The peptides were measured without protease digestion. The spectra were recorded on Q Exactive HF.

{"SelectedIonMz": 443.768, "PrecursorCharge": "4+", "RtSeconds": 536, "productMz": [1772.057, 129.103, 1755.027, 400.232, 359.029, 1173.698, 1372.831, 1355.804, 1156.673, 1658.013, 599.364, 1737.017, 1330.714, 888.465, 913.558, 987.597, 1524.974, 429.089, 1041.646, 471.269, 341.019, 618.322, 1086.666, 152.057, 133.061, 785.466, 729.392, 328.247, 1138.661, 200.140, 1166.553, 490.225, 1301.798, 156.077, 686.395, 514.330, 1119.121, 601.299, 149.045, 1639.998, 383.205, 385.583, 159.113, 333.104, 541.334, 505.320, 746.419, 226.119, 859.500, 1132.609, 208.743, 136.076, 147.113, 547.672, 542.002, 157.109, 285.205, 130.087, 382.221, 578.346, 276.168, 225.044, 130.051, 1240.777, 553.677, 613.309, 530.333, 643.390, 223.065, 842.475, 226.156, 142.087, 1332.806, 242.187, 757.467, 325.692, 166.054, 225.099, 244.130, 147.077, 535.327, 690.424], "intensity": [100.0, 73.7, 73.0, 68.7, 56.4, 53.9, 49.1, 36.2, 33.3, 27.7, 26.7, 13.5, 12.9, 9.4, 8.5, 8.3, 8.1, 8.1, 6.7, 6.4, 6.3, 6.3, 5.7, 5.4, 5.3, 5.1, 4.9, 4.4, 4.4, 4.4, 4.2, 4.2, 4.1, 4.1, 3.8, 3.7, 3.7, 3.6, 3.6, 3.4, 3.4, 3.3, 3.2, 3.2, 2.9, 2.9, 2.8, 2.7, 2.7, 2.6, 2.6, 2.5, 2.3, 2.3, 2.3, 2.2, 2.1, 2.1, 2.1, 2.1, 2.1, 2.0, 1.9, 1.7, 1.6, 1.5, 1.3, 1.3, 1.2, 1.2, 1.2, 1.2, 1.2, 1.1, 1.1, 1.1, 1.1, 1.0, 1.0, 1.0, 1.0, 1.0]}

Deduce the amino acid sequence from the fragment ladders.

The uncharged mass of the precursor at m/z 443.768 (4+) is 1771.043 Da.

Series: y; read from: C-terminus; start: water plus a proton (19.018):
y1 133.061: +114.043 = N
y 490.225: +357.164 = an open gap
y 618.322: +128.097 = K
y 746.419: +128.097 = K
y 859.500: +113.081 = L/I
y 987.597: +128.097 = K
y 1086.666: +99.069 = V
y 1173.698: +87.032 = S
y 1301.798: +128.100 = K
y 1372.831: +71.033 = A
Subtracting the last y ion from MH+: 399.22 = an open gap

Starting from a proton (1.007), the b series reads from the N-terminus:
b2 285.205: +284.198 = a mass that would fit K + R
b3 400.232: +115.027 = D
b4 471.269: +71.037 = A
b5 599.364: +128.095 = K
b6 686.395: +87.031 = S
b7 785.466: +99.071 = V
b8 913.558: +128.092 = K
b 1524.974: +611.416 = an open gap
b 1639.998: +115.024 = D
Whole peptide (MH+, less water) minus the last b ion: 114.04 = N

Across the two ladders, b 1524.974 to the complement of y 490.225: 242.14 = a mass that would fit E + L/I, or K + N

These steps get as far as {284.198}DAKSVKLKK{242.14}DN, leaving the gaps open. I and L are not distinguished.

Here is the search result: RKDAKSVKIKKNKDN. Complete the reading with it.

284.198: RK, 284.196 by calculation
242.14: NK, 242.138 by calculation
The peptide's calculated mass is 1771.043 Da.

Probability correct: 0.99
Peak labels: 1772.057: p, 400.232: b3, 1173.698: y10, 1372.831: y12, 1355.804: y12-NH3, 1156.673: y10-NH3, 599.364: b5, 913.558: b8, 987.597: y8, 1524.974: b13, 471.269: b4, 618.322: y5, 1086.666: y9, 133.061: y1, 785.466: b7, 729.392: y6-NH3, 200.140: int. AK, 490.225: y4, 1301.798: y11, 686.395: b6, 601.299: y5-NH3, 1639.998: b14, 383.205: b3-NH3, 385.583: b10+++, 746.419: y6, 859.500: y7, 285.205: b2, 382.221: b3-H2O, 578.346: y10-H2O++, 842.475: y7-NH3, 242.187: int. KI, 757.467: a7, 244.130: int. KD, 535.327: y9-NH3++, 690.424: b12-NH3++